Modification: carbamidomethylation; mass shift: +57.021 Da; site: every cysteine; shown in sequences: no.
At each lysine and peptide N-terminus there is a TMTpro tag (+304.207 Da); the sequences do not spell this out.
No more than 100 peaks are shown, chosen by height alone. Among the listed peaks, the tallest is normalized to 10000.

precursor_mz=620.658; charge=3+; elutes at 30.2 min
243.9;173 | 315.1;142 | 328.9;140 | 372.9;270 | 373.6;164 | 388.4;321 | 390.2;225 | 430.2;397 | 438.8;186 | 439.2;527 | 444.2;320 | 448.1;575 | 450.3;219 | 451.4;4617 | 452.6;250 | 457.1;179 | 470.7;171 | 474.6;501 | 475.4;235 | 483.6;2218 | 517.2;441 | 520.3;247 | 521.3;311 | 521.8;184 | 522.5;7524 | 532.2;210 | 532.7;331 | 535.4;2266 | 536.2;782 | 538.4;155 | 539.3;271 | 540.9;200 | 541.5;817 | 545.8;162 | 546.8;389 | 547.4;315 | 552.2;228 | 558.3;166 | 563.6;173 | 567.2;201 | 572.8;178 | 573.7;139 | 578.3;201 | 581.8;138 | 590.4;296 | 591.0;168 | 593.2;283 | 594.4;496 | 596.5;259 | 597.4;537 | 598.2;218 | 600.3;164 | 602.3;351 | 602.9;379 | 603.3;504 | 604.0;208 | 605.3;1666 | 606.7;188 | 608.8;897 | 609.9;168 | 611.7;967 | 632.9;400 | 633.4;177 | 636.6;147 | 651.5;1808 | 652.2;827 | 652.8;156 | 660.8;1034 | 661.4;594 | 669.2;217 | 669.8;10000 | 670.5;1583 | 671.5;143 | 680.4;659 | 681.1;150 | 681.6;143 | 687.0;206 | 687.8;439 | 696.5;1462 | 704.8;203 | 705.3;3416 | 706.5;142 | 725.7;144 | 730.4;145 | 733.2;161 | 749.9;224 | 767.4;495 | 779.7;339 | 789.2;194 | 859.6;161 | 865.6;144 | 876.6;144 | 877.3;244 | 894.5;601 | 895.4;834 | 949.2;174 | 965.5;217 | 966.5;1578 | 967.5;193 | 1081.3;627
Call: SGSGSSQADQEAK
Probability: 99%
Mods: only the fixed ones
Formula: C63[13C]14H128N18[15N]4O30
Bond coverage: 8 of 12
Organism: Mus musculus
Measured neutral mass: 1858.952 Da
Order not shown by the fragments: S1-S5
Identified fragments:
| m/z | ion |
|---|---|
| 451.4 | y1 |
| 522.5 | y2 |
| 651.5 | y3 |
| 894.5 | y5 |
| 965.5 | y6 |
| 547.4 | y7²⁺ |
| 680.4 | b5 |
| 767.4 | b6 |
| 895.4 | b7 |
| 966.5 | b8 |
| 541.5 | b9²⁺ |
| 605.3 | b10²⁺ |
| 669.8 | b11²⁺ |
| 705.3 | b12²⁺ |
| 660.8 | b11-H2O²⁺ |
| 696.5 | b12-H2O²⁺ |
| 483.6 | y6²⁺ or b8²⁺ |
| 452.6 | y1 isotope |
| 967.5 | b8 isotope |

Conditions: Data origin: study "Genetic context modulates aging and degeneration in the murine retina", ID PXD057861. Sample from Mus musculus. Proteins were proteolysed with trypsin. Precursors were fragmented using CID; instrument: Orbitrap Eclipse. Expect fragment mass errors of up to 0.5 m/z.